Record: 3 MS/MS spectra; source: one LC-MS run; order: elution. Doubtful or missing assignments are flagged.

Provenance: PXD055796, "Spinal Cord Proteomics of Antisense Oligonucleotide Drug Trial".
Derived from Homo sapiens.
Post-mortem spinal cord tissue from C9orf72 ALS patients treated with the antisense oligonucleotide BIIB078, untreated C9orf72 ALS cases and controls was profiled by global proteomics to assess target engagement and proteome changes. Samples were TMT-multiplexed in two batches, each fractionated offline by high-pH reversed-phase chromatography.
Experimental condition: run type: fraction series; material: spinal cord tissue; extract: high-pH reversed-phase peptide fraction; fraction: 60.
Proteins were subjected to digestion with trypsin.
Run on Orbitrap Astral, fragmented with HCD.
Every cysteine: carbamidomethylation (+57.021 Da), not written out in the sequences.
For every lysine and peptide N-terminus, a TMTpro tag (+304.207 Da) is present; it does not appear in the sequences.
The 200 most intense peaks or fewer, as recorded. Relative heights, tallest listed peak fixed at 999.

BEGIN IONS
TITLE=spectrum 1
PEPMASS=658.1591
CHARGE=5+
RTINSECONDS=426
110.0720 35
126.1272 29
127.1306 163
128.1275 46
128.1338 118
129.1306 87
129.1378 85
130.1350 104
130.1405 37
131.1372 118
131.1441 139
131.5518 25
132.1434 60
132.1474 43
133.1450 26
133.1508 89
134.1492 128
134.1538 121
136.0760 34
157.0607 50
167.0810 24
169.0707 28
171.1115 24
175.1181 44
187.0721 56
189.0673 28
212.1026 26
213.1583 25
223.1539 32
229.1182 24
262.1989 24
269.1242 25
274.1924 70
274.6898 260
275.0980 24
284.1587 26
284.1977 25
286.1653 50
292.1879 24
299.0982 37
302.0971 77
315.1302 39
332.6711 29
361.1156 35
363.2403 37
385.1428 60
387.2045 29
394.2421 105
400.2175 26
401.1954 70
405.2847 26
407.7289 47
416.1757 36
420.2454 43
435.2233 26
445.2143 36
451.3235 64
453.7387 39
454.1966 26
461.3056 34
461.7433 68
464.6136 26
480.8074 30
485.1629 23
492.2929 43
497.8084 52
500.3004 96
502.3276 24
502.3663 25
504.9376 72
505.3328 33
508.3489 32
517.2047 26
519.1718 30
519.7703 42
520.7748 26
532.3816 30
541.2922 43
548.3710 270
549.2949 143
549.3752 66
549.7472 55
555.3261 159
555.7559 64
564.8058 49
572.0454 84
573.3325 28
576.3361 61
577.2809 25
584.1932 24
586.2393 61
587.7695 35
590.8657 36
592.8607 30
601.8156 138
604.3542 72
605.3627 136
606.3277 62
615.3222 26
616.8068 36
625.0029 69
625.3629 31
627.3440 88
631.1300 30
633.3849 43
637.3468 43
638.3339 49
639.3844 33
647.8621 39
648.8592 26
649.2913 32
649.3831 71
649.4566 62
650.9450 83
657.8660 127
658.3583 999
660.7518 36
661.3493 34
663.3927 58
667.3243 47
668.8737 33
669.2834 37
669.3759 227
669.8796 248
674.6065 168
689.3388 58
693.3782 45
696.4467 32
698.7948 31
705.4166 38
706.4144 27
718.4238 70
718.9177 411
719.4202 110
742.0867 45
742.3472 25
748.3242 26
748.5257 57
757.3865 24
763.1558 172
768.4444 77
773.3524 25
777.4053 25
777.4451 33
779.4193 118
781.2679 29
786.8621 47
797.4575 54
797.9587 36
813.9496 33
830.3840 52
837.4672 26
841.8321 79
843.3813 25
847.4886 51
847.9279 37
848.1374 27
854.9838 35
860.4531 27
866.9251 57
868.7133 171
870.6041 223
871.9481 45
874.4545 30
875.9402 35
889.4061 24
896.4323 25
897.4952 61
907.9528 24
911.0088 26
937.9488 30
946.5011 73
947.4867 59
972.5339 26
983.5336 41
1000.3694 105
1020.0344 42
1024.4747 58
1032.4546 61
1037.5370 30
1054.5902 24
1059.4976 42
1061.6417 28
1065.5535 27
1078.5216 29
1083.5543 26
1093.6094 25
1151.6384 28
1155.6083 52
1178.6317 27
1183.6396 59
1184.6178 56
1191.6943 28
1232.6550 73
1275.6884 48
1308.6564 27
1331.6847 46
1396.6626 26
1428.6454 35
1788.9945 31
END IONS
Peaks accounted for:
718.9177 b7++
548.3710 y2
274.6898 y2++
669.8796 b6++ isotope
669.3759 b6++
127.1306 tag reporter
555.3261 b4++
131.1441 tag reporter
134.1492 tag reporter
134.1538 tag reporter
131.1372 tag reporter
128.1338 tag reporter
719.4202 b7++ isotope
130.1350 tag reporter
133.1508 tag reporter
129.1306 tag reporter
129.1378 tag reporter
768.4444 b8++
302.0971 int. DGE
946.5011 b13-NH3++
549.3752 y2 isotope
451.3235 y1
132.1434 tag reporter
663.3927 y3
866.9251 y16-H2O++
497.8084 b3++
128.1275 tag reporter
132.1474 tag reporter
315.1302 int. GEGA
130.1405 tag reporter
875.9402 y16++
126.1272 tag reporter
1191.6943 y9
1083.5543 b16++
133.1450 tag reporter
837.4672 y5
405.2847 a1
284.1977 int. IGL
Best match: QKEDVEVVGGSDGEGAIGLSSDPK with an M+1 precursor, 90%

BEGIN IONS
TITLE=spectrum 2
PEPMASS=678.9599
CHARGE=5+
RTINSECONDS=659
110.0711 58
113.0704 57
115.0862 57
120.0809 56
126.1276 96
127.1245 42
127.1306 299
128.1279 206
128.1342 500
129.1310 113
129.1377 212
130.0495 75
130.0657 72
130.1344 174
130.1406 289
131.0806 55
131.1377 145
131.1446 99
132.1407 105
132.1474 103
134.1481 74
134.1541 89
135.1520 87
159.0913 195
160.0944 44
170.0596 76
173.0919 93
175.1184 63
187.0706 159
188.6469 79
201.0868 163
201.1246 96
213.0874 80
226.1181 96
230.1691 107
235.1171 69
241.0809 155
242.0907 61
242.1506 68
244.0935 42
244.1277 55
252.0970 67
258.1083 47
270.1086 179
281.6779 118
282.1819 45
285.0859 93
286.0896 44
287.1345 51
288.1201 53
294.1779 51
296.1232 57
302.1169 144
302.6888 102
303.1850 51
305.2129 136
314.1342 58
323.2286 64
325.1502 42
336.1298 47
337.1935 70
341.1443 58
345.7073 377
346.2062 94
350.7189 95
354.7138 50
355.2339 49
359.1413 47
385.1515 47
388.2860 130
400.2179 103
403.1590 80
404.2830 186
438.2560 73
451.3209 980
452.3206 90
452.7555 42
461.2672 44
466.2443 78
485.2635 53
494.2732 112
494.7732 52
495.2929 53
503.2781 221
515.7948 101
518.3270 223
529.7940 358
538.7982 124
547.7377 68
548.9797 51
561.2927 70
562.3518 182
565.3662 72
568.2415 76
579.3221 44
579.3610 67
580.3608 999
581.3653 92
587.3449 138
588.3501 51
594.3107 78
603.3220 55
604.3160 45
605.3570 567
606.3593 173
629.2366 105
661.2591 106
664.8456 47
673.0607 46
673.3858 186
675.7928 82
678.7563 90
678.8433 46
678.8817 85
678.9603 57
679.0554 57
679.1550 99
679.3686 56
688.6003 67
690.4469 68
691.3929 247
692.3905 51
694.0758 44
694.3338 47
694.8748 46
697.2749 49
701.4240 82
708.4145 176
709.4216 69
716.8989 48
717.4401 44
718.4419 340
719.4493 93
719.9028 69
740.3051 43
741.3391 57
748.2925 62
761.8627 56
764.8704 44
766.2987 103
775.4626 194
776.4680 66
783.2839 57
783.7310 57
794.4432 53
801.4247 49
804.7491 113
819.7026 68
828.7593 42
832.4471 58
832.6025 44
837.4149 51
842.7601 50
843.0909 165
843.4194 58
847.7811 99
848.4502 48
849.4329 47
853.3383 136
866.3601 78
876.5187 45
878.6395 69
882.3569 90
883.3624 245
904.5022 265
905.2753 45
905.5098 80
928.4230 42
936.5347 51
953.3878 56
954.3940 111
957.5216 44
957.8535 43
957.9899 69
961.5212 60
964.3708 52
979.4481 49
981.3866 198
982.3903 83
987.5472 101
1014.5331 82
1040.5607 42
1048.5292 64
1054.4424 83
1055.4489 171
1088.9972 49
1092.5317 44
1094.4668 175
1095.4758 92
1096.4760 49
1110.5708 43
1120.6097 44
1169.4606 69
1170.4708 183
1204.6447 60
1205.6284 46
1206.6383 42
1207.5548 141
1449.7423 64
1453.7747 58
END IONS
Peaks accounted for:
580.3608 y2
451.3209 y1
605.3570 b3
128.1342 tag reporter
345.7073 y3-H2O++
718.4419 b4
127.1306 tag reporter
130.1406 tag reporter
904.5022 b6
691.3929 y3-NH3
518.3270 b2
129.1377 tag reporter
128.1279 tag reporter
775.4626 b5
404.2830 b1
562.3518 y2-H2O
270.1086 int. GET-H2O
708.4145 y3
130.1344 tag reporter
606.3593 b3 isotope
131.1377 tag reporter
587.3449 b3-H2O
305.2129 intact tag
281.6779 y2-H2O++
129.1310 tag reporter
629.2366 int. PESAED
132.1407 tag reporter
132.1474 tag reporter
987.5472 b7-H2O
679.1550 precursor^5 2nd isotope
131.1446 tag reporter
126.1276 tag reporter
346.2062 y3-H2O++ isotope
719.4493 b4 isotope
581.3653 y2 isotope
678.7563 precursor^5
452.3206 y1 isotope
134.1541 tag reporter
135.1520 tag reporter
701.4240 b4-NH3
905.5098 b6 isotope
134.1481 tag reporter
709.4216 y3 isotope
690.4469 a4
776.4680 b5 isotope
1449.7423 y10
314.1342 int. PES
110.0711 Imm-H
678.9603 precursor^5 isotope
296.1232 int. PES-H2O
603.3220 y8-H2O++
794.4432 b12++
288.1201 int. GET
692.3905 y3-NH3 isotope
837.4149 y12++
588.3501 b3-H2O isotope
936.5347 y5
354.7138 y3++
1205.6284 b9
282.1819 y2-H2O++ isotope
127.1245 tag reporter
1206.6383 b9 isotope
Best match: VNSLGETAERLIQ(+0.98)SHPESAEDLQEK with an M+1 precursor, 50% / VNSLGETAERLIQSHPESAEDLQEK with an M+2 precursor, 35%
The 1 Da shift has two readings: isotope or deamidation.

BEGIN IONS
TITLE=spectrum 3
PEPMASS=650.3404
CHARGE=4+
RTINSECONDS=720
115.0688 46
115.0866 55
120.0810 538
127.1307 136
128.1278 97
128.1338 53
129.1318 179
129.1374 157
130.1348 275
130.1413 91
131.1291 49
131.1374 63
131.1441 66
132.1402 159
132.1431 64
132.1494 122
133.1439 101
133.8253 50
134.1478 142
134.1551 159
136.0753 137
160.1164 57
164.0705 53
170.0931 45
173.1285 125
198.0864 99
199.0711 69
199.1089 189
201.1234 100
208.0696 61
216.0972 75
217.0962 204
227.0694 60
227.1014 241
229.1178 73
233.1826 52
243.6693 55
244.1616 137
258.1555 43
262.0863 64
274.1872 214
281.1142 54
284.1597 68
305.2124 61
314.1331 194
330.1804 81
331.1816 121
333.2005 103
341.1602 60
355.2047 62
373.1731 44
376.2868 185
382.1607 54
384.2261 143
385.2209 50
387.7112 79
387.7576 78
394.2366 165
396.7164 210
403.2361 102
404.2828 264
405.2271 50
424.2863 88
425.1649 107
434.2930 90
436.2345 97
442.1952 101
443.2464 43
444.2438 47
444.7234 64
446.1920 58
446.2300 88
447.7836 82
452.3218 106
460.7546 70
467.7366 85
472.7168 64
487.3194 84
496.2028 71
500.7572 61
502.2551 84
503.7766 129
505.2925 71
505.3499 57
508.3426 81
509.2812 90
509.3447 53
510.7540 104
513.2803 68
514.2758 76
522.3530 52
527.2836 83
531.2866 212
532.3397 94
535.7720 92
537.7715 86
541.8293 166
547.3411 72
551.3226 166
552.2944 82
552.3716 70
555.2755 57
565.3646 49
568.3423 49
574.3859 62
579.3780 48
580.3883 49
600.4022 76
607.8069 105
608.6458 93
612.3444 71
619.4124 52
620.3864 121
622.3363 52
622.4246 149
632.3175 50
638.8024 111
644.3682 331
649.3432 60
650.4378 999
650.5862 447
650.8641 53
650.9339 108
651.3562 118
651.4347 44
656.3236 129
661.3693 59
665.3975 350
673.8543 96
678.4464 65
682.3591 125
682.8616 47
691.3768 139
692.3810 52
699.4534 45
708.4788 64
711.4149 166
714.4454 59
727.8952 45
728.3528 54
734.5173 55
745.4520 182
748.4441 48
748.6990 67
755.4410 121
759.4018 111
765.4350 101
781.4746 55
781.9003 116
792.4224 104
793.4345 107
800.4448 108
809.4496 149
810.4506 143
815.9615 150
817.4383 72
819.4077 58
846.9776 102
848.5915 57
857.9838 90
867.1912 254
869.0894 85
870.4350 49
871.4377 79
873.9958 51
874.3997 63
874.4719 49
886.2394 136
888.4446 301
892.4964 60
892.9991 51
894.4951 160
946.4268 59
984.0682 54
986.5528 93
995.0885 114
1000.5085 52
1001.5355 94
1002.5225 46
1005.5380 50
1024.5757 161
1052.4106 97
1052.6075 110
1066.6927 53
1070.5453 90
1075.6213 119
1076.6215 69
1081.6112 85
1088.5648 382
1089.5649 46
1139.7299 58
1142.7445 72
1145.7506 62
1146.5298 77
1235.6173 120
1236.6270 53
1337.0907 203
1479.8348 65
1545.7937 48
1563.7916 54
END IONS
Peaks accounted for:
120.0810 Imm-F
1088.5648 y9
644.3682 y5
888.4446 y7
130.1348 tag reporter
404.2828 b1
274.1872 y2
531.2866 y4
314.1331 int. PES
376.2868 a1
129.1318 tag reporter
551.3226 b2
134.1551 tag reporter
132.1402 tag reporter
129.1374 tag reporter
134.1478 tag reporter
127.1307 tag reporter
682.3591 b9++
132.1494 tag reporter
1235.6173 y10
759.4018 y6
403.2361 y3
133.1439 tag reporter
128.1278 tag reporter
673.8543 b9-NH3++
1001.5355 y8
535.7720 y9-H2O++
130.1413 tag reporter
509.2812 b6-NH3++
1070.5453 y9-H2O
487.3194 b2-CH4SO
552.2944 b7-H2O++
513.2803 y4-H2O
131.1441 tag reporter
132.1431 tag reporter
444.7234 y7++
131.1374 tag reporter
305.2124 intact tag
1236.6270 y10 isotope
128.1338 tag reporter
385.2209 y3-H2O
870.4350 y7-H2O
682.8616 b9++ isotope
1089.5649 y9 isotope
Best match: VM(+15.99)RTPESQ(+0.98)LFSIEDIQEVR, 90%